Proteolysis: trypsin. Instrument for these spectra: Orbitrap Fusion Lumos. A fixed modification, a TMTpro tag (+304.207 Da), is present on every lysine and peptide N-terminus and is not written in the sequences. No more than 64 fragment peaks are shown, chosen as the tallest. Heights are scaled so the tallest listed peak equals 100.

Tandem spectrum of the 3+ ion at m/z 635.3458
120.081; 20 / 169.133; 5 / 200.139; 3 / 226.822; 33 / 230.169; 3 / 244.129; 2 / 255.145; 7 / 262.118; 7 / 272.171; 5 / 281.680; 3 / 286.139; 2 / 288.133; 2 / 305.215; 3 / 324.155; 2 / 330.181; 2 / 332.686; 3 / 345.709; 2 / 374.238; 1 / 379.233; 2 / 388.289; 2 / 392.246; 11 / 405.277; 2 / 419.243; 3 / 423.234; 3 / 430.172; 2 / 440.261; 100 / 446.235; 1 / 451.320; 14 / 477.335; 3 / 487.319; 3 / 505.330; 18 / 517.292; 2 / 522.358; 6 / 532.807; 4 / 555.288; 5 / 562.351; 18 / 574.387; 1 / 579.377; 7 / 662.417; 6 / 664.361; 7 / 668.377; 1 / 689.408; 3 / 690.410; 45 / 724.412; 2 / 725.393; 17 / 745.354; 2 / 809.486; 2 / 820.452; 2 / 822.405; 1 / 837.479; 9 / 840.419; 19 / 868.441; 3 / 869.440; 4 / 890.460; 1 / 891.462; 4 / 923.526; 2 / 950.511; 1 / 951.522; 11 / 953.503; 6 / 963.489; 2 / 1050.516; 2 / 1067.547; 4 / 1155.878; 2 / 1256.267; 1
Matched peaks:
272.17: y2
440.26: y4
555.29: y5
668.38: y6
725.39: y7
840.42: y8
953.50: y9
1067.55: y10
392.25: b1
505.33: b2
562.35: b3
690.41: b4
837.48: b5
951.52: b6
255.15: y2-NH3
423.23: y4-NH3
822.41: y8-H2O
1050.52: y10-NH3
487.32: b2-H2O
820.45: b5-NH3
477.34: a2
662.42: a4
809.49: a5
923.53: a6
262.12: internal FN
286.14: internal LDG
120.08: immonium F
305.22: tag ion
Peptide matches:
1. SLGQFNLDGIN(+0.98)PAPR, 0.99
Mods: deamidation on N11 | Elemental formula: C78[13C]7H135N21[15N]2O26 | Theoretical neutral mass: 1903.0124 Da | Precursor error: +1.7 ppm | Intensity explained: 70% | Bond coverage: 12 of 14 | Residues whose order the peaks leave open: P12-A13, P14-R15